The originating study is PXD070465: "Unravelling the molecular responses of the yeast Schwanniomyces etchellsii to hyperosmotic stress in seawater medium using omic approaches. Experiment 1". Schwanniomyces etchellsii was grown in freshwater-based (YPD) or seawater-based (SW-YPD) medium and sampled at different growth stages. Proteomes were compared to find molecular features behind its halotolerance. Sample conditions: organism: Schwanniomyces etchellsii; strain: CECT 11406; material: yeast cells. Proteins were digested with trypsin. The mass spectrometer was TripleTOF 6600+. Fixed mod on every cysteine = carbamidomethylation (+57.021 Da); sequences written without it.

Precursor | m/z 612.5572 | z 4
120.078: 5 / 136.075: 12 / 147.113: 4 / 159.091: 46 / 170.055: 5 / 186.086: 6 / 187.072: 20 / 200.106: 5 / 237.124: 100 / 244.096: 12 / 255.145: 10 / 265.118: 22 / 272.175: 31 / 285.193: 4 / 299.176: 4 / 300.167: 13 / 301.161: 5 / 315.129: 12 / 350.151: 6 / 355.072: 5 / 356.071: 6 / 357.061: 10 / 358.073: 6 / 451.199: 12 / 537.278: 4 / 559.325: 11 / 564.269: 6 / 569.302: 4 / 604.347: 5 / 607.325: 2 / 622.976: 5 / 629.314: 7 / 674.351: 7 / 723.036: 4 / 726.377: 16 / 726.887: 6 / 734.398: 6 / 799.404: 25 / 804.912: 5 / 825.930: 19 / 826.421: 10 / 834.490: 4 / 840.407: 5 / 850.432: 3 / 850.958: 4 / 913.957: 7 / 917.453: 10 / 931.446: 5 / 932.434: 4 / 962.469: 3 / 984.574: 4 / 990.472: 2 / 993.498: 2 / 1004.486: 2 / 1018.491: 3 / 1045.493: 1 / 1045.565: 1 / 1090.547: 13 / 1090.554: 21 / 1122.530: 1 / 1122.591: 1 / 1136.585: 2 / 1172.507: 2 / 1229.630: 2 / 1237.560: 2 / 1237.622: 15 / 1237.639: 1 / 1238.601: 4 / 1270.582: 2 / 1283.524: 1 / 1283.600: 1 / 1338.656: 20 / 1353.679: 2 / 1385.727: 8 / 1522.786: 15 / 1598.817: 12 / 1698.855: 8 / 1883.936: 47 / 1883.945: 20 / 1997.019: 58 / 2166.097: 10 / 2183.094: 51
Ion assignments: y5 (559.33), y6 (674.35), y8 (917.45), y11 (1229.63), y12 (1385.73), y14 2+ (799.40), y15 (1698.86), y16 2+ (913.96), y17 (1883.94), y18 (1997.02), y19 (2183.09), b2 (265.12), b3 (451.20), y19-NH3 (2166.10), a2 (237.12), GQ internal (186.09), DA internal (187.07), YW internal (350.15), Imm-Y (136.08), Imm-W (159.09)
Candidates, best first:
* TYWLGQTPDRPSKGWDAALER (99%)
Monoisotopic mass: 2446.2030 Da | Precursor mass error: -1.3 ppm | Intensity explained: 53% | Backbone bonds with an ion: 11 of 20 | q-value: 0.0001 | Measured neutral mass: 2446.200 Da | Residues the ladder does not order: T1-Y2, P8-D9, P11-K13, G14-W15, A17-R21